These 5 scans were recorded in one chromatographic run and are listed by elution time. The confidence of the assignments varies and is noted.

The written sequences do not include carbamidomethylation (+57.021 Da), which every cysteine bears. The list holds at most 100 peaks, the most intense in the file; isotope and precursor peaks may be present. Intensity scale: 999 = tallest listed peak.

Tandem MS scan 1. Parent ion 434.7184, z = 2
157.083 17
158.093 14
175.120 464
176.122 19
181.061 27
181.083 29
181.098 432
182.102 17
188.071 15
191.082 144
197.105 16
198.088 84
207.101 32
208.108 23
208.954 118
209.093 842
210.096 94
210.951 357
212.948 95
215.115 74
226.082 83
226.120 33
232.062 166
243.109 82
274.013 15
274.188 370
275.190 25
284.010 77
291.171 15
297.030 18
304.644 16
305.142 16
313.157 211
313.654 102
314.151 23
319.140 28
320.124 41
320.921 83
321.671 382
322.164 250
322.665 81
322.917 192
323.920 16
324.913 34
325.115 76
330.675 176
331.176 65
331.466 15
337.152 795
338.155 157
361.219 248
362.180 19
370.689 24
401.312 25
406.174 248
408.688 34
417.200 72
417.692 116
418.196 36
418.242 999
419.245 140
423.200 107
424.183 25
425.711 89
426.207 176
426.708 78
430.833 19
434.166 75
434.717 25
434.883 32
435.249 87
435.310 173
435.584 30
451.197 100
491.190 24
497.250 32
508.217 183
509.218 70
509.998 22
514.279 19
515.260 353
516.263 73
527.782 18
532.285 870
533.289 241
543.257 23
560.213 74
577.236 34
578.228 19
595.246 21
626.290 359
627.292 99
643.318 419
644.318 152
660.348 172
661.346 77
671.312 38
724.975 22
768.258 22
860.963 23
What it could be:
1) (pyro)-QPQNGSVR, probability 99%
Chemical formula: C35H57N13O13
Calculated mass: 867.4199 Da
Taxon: Homo sapiens
Ions assigned: 418.242 y4 | 532.285 y5 | 209.093 b2 | 337.152 b3 | 175.120 y1 | 181.098 a2 | 643.318 y6-NH3 | 321.671 y6-H2O 2+ | 274.188 y2 | 515.260 y5-NH3 | 322.164 y6-NH3 2+ | 361.219 y3 | 533.289 y5 isotope | 508.217 b5 | 426.207 p-NH3 2+ | 330.675 y6 2+ | 660.348 y6 | 338.155 b3 isotope | 644.318 y6-NH3 isotope | 191.082 b2-H2O | 419.245 y4 isotope | 423.200 a4 | 451.197 b4 | 210.096 b2 isotope | 425.711 p-H2O 2+ | 243.109 internal-QN | 322.665 y6-NH3 2+ isotope | 426.708 p-NH3 2+ isotope | 661.346 y6 isotope | 215.115 internal-QN-CO | 516.263 y5-NH3 isotope | 509.218 b5 isotope | 331.176 y6 2+ isotope | 320.124 b3-NH3 | 577.236 b6-H2O | 226.120 internal-PQ | 319.140 b3-H2O | 434.717 p 2+ | 275.190 y2 isotope | 491.190 b5-NH3 | 370.689 y7-NH3 2+ | 595.246 b6 | 514.279 y5-H2O | 578.228 b6-NH3 | 176.122 y1 isotope | 182.102 a2 isotope | 158.093 y1-NH3

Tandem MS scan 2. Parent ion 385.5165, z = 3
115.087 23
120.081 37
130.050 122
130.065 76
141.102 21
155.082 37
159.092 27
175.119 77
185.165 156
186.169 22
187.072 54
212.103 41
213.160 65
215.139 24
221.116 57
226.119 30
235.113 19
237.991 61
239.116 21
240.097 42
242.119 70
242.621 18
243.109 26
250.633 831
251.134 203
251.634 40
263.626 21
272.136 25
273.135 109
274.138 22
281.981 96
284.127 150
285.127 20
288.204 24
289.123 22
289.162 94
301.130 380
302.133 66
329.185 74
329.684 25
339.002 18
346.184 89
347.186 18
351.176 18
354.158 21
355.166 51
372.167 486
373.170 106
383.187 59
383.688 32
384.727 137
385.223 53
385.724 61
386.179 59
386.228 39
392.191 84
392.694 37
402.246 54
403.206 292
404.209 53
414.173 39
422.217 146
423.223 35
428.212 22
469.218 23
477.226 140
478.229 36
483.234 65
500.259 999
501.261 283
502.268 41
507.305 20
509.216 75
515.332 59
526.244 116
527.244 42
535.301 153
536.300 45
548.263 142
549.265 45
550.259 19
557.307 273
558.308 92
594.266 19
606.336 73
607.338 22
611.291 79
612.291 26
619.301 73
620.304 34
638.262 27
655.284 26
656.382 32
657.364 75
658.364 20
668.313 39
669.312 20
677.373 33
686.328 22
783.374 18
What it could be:
1) NWAPGEPNNR, probability 99%
Chemical formula: C49H71N17O16
Calculated mass: 1153.5265 Da
Taxon: Homo sapiens
Ions assigned: 500.259 y4 | 250.633 y4 2+ | 372.167 b3 | 301.130 b2 | 403.206 y3 | 501.261 y4 isotope | 251.134 y4 2+ isotope | 284.127 internal-PGE | 526.244 b5 | 273.135 a2 | 373.170 b3 isotope | 289.162 y2 | 392.191 y7 2+ | 611.291 y5-H2O | 175.119 y1 | 509.216 b5-NH3 | 242.119 y4-NH3 2+ | 302.133 b2 isotope | 483.234 y4-NH3 | 383.187 y7-H2O 2+ | 187.072 internal-GE | 404.209 y3 isotope | 527.244 b5 isotope | 502.268 y4 2nd isotope | 212.103 internal-PN | 251.634 y4 2+ 2nd isotope | 668.313 y6-H2O | 392.694 y7 2+ isotope | 155.082 internal-PG | 383.688 y7-H2O 2+ isotope | 226.119 internal-APG | 159.092 W immonium | 638.262 b6-NH3 | 612.291 y5-H2O isotope | 655.284 b6 | 272.136 y2-NH3 | 469.218 b4 | 686.328 y6 | 274.138 a2 isotope | 354.158 b3-H2O | 669.312 y6-H2O isotope | 242.621 y4-NH3 2+ isotope | 783.374 y7

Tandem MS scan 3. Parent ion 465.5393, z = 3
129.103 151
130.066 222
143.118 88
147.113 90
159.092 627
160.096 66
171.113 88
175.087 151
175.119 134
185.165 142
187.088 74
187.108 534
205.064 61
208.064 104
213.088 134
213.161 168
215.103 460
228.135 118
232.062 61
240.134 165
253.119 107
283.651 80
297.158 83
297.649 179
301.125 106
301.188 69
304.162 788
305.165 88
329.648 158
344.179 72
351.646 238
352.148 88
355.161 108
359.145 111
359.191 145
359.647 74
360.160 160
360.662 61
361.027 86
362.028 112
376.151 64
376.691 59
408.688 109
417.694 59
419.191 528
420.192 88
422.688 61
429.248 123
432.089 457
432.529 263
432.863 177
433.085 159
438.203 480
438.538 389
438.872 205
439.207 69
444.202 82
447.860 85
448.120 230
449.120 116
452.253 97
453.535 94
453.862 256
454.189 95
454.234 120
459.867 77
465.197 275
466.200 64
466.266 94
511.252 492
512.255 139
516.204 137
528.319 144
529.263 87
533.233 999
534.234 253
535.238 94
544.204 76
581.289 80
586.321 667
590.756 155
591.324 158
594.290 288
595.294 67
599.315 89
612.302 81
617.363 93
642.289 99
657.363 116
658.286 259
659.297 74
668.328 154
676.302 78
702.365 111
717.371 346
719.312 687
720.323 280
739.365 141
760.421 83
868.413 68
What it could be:
1) EKDVGM(ox)WNDER, probability 99%
Chemical formula: C57H87N17O22S
Calculated mass: 1393.5932 Da
Taxon: Homo sapiens
Ions assigned: 533.233 y4 | 304.162 y2 | 719.312 y5 | 159.092 W immonium | 419.191 y3 | 511.252 b5-H2O | 658.286 b6-H2O | 534.234 y4 isotope | 351.646 y5-NH3 2+ | 240.134 b2-H2O | 360.160 y5 2+ | 329.648 b6-H2O 2+ | 512.255 b5-H2O isotope | 516.204 y4-NH3 | 175.119 y1 | 454.234 b4-H2O | 355.161 b3-H2O | 535.238 y4 2nd isotope | 305.165 y2 isotope | 352.148 y5-NH3 2+ isotope | 420.192 y3 isotope | 529.263 b5 | 612.302 b6-CH4SO | 676.302 b6 | 459.867 p-NH3 3+ | 187.088 b3 2+ | 160.096 W immonium isotope | 422.688 b7-H2O 2+ | 360.662 y5 2+ isotope

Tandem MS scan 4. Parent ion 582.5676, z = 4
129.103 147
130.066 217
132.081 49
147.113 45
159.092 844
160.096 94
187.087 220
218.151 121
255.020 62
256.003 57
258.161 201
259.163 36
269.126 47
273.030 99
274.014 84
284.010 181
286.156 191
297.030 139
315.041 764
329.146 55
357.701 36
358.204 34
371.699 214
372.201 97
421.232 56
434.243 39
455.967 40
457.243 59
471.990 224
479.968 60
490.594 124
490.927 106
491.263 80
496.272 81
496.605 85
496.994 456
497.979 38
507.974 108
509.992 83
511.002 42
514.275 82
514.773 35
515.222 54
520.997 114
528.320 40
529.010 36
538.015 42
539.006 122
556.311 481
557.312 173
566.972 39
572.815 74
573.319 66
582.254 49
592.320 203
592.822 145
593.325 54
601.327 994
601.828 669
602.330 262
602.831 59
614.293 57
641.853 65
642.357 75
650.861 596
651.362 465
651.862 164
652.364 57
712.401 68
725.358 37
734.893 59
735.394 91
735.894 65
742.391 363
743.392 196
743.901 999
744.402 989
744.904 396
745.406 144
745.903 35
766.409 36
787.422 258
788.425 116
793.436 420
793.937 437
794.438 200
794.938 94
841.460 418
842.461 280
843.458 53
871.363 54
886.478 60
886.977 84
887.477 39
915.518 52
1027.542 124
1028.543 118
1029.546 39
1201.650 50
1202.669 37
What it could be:
1) KVN(deam)NVWVWVGTQKPLTEEAK, probability 60%
2) KVNN(deam)VWVWVGTQKPLTEEAK, probability 40%
The doubt is over which residue is modified.
Taxon: Homo sapiens
Ions assigned (top candidate): 743.901 y13 2+ | 601.327 y11 2+ | 744.402 y13 2+ isotope | 159.092 W immonium | 601.828 y11 2+ isotope | 650.861 y12 2+ | 556.311 b5 | 651.362 y12 2+ isotope | 793.937 y14 2+ isotope | 793.436 y14 2+ | 841.460 b7 | 744.904 y13 2+ 2nd isotope | 742.391 b6 | 842.461 b7 isotope | 602.330 y11 2+ 2nd isotope | 787.422 y7 | 371.699 b6 2+ | 592.320 b10 2+ | 258.161 internal-VW-CO | 794.438 y14 2+ 2nd isotope | 743.392 b6 isotope | 286.156 internal-VW | 557.312 b5 isotope | 651.862 y12 2+ 2nd isotope | 129.103 y1-H2O | 592.822 b10 2+ isotope | 745.406 y13 2+ 3rd isotope | 1027.542 b8 | 218.151 y2 | 1028.543 b8 isotope | 788.425 y7 isotope | 372.201 b6 2+ isotope | 794.938 y14 2+ 3rd isotope | 160.096 W immonium isotope | 735.394 y13-NH3 2+ | 496.605 y13 3+ isotope | 886.977 y15 2+ isotope | 514.275 b8 2+ | 496.272 y13 3+ | 642.357 y12-H2O 2+ isotope | 572.815 y10 2+ | 573.319 y10 2+ isotope | 641.853 y12-H2O 2+ | 735.894 y13-NH3 2+ isotope | 886.478 y15 2+ | 457.243 b4 | 734.893 y13-H2O 2+ | 602.831 y11 2+ 3rd isotope | 652.364 y12 2+ 3rd isotope | 421.232 b7 2+ | 329.146 internal-VN(deam)N | 593.325 b10 2+ 2nd isotope | 843.458 b7 2nd isotope | 915.518 y8 | 1201.650 y11 | 147.113 y1 | 528.320 a5 | 1029.546 b8 2nd isotope | 434.243 y12 3+ | 887.477 y15 2+ 2nd isotope | 725.358 b6-NH3 | 259.163 internal-VW-CO isotope | 514.773 b8 2+ isotope

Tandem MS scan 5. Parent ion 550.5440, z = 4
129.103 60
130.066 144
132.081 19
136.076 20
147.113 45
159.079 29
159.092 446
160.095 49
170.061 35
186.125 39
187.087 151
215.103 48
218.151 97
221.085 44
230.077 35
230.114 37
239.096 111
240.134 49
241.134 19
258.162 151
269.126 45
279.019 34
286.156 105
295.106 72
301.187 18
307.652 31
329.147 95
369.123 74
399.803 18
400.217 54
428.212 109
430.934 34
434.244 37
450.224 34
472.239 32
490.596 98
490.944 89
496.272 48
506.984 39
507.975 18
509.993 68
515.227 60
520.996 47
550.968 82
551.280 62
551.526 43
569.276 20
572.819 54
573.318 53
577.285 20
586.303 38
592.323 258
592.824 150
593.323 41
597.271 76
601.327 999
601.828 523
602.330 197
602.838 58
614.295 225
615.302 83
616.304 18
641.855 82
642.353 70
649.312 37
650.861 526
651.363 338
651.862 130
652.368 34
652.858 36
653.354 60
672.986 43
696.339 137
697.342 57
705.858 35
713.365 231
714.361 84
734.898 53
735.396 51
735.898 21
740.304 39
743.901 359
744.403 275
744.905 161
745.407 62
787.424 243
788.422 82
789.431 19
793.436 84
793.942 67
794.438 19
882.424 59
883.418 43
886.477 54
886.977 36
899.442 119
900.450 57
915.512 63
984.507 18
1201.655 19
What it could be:
1) VN(deam)NVWVWVGTQKPLTEEAK, probability 80%
2) VNN(deam)VWVWVGTQKPLTEEAK, probability 20%
The doubt is over which residue is modified.
Taxon: Homo sapiens
Ions assigned (top candidate): 601.327 y11 2+ | 650.861 y12 2+ | 601.828 y11 2+ isotope | 159.092 W immonium | 743.901 y13 2+ | 651.363 y12 2+ isotope | 744.403 y13 2+ isotope | 592.323 y11-H2O 2+ | 787.424 y7 | 713.365 b6 | 614.295 b5 | 602.330 y11 2+ 2nd isotope | 744.905 y13 2+ 2nd isotope | 258.162 internal-VW-CO | 592.824 y11-H2O 2+ isotope | 696.339 b6-NH3 | 651.862 y12 2+ 2nd isotope | 899.442 b7 | 428.212 b4 | 286.156 internal-VW | 218.151 y2 | 329.147 b3 | 793.436 y14 2+ | 615.302 b5 isotope | 641.855 y12-H2O 2+ | 788.422 y7 isotope | 597.271 b5-NH3 | 642.353 y12-H2O 2+ isotope | 793.942 y14 2+ isotope | 915.512 y8 | 745.407 y13 2+ 3rd isotope | 129.103 y1-H2O | 515.227 internal-N(deam)NVW | 882.424 b7-NH3 | 697.342 b6-NH3 isotope | 900.450 b7 isotope | 572.819 y10 2+ | 886.477 y15 2+ | 734.898 y13-H2O 2+ | 573.318 y10 2+ isotope | 735.396 y13-H2O 2+ isotope | 160.095 W immonium isotope | 496.272 y13 3+ | 215.103 b2 | 147.113 y1 | 593.323 y11-H2O 2+ 2nd isotope | 586.303 a5 | 434.244 y12 3+ | 230.114 internal-TQ | 886.977 y15 2+ isotope | 230.077 internal-N(deam)N | 652.368 y12 2+ 3rd isotope | 472.239 internal-WVW | 159.079 internal-GT | 735.898 y13-H2O 2+ 2nd isotope | 577.285 y5 | 794.438 y14 2+ 2nd isotope | 789.431 y7 2nd isotope | 1201.655 y11 | 616.304 b5 2nd isotope

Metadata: Material from Homo sapiens was analysed. Digestion enzyme: trypsin. Method used for fragmentation: HCD.